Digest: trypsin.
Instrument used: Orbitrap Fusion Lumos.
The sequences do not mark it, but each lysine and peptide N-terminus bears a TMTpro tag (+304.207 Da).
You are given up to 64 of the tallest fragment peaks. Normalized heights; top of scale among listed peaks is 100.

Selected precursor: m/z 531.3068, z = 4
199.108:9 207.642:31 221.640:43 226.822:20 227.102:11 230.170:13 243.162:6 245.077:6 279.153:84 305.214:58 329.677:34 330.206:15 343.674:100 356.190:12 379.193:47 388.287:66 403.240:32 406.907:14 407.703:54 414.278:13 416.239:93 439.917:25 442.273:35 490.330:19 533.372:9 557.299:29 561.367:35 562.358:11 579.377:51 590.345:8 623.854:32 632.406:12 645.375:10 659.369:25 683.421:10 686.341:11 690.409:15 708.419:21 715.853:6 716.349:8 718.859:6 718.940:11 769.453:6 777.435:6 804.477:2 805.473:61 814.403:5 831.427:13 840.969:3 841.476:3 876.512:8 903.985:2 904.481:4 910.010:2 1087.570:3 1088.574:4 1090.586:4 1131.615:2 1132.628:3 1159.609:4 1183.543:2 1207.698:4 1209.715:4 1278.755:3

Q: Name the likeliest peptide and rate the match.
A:
1. HDEAGKAPEKQ (0.99)

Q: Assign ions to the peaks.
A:
| m/z | ion |
|---|---|
| 579.377 | y2 |
| 708.419 | y3 |
| 805.473 | y4 |
| 403.240 | y4^2+ |
| 876.512 | y5 |
| 683.421 | y7^2+ |
| 718.940 | y8^2+ |
| 840.969 | y10^2+ |
| 442.273 | b1 |
| 221.640 | b1^2+ |
| 557.299 | b2 |
| 279.153 | b2^2+ |
| 686.341 | b3 |
| 343.674 | b3^2+ |
| 379.193 | b4^2+ |
| 814.403 | b5 |
| 407.703 | b5^2+ |
| 623.854 | b6^2+ |
| 416.239 | b6^3+ |
| 659.369 | b7^2+ |
| 439.917 | b7^3+ |
| 561.367 | y2-H2O |
| 690.409 | y3-H2O |
| 414.278 | a1 |
| 199.108 | internal PE-CO |
| 227.102 | internal PE |
| 245.077 | internal DE |
| 490.330 | internal GK |
| 632.406 | internal AGKA |
| 305.214 | intact tag |
| 841.476 | y10^2+ iso1 |

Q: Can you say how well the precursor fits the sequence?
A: Calculated m/z 531.3073 implies an error of -0.9 ppm.

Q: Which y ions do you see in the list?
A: y2, y3, y4, y5, y7, y8 and y10.